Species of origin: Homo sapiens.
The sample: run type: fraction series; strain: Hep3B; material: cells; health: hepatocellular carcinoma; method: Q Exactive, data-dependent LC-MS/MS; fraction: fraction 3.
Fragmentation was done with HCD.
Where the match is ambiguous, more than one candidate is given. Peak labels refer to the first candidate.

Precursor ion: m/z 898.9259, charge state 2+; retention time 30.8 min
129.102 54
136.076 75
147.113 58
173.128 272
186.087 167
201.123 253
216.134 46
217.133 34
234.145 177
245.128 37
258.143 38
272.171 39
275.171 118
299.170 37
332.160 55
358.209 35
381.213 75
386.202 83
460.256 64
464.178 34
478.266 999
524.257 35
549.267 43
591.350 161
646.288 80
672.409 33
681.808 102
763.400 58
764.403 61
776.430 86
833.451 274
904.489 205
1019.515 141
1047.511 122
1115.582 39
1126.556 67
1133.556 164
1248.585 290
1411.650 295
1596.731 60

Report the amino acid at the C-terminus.
Lysine, K.

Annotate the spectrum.
129.10 -> y1-H2O, 136.08 -> immonium Y, 147.11 -> y1, 173.13 -> a2, 186.09 -> int. GQ, 201.12 -> b2, 216.13 -> y2-H2O, 217.13 -> int. PF-CO, 234.15 -> y2, 245.13 -> int. PF, 258.14 -> b3, 299.17 -> int. LGQ, 332.16 -> int. PFS, 358.21 -> a4, 381.21 -> y3, 386.20 -> b4, 460.26 -> y4-H2O, 464.18 -> int. GQYD, 478.27 -> y4, 549.27 -> b5, 591.35 -> y5, 646.29 -> b6-H2O, 776.43 -> y7, 833.45 -> y8, 904.49 -> y9, 1019.52 -> y10, 1133.56 -> y11, 1248.59 -> y12, 1411.65 -> y13, 1596.73 -> y15

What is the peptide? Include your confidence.
- SLGQYDNDAGGQLPFSK, 99%

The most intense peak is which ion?
The peak at m/z 478.266 belongs to y4, i.e. the last 4 residues (PFSK), charge 1+.